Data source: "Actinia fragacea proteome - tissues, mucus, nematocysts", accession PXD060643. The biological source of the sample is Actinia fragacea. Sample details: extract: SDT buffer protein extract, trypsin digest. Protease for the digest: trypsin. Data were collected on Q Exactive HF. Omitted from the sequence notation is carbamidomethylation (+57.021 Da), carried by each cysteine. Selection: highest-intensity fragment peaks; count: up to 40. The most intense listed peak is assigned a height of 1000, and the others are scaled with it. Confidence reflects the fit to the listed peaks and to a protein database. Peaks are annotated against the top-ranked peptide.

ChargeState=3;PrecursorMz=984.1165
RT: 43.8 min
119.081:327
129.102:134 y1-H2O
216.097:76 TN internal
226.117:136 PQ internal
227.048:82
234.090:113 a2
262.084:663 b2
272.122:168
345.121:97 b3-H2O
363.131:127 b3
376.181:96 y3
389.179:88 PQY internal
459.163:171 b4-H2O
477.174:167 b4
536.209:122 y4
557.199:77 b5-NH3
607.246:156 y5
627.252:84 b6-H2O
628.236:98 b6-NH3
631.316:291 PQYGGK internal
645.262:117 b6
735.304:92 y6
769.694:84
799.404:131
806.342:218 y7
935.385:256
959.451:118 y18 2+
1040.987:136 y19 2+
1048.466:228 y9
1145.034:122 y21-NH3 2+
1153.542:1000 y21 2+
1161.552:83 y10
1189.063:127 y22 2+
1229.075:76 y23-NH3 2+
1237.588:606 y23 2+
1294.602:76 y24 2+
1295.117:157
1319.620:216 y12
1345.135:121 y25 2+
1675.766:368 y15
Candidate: TCTNPAPQYGGKPCVGTLVE[+14.0157]AQACNDK
Posterior probability: 35%
Other candidates: something unlisted 65%